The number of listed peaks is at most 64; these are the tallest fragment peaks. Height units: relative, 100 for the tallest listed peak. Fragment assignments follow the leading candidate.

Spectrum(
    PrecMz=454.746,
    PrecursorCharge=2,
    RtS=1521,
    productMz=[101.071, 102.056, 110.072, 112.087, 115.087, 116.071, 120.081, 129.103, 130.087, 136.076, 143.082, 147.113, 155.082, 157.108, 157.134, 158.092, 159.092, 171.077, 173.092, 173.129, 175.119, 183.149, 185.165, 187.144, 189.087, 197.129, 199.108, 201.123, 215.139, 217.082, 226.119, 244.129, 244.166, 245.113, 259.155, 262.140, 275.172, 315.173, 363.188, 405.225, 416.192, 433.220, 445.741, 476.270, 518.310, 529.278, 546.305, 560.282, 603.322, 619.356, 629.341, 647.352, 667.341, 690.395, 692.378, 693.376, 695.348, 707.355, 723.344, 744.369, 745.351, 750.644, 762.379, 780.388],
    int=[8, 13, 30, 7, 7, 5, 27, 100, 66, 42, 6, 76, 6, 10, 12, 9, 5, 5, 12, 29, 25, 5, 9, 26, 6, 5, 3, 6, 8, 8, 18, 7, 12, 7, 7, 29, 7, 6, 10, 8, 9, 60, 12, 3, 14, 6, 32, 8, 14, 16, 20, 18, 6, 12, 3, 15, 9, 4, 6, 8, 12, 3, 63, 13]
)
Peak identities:
ion	m/z
y1-H2O+	129.103
y1+	147.113
y1-NH3+	130.087
b6+	762.379
b3+	433.220
b4+	546.305
y2+	262.140
F immonium	120.081
LT-CO internal	187.144
b5-H2O+	629.341
b5+	647.352
a5+	619.356
a4+	518.310
E immonium	102.056
precursor-H2O++	445.741
b6-NH3+	745.351
y3+	363.188
b3-NH3+	416.192
b6-H2O+	744.369
LT internal	215.139
a3+	405.225
TD internal	217.082
R-NH3 immonium	112.087
y2-NH3+	245.113
y2-H2O+	244.129
TD-CO internal	189.087
b4-NH3+	529.278
b5-H2O++	315.173
LT-H2O internal	197.129
y4+	476.270
Peptide: RFELTDK
Assignment confidence: confident
Formula: C40H65N11O13
Share of listed intensity explained: 65%
Measured neutral mass: 907.477 Da

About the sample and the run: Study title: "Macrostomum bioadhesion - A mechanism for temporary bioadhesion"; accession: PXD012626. Species sampled: Macrostomum lignano. The sample: strain: DV1; material: tail tissue; extract: deglycosylated. Protein cleavage by trypsin. Peptides were fragmented with HCD and the spectra were recorded on Q Exactive.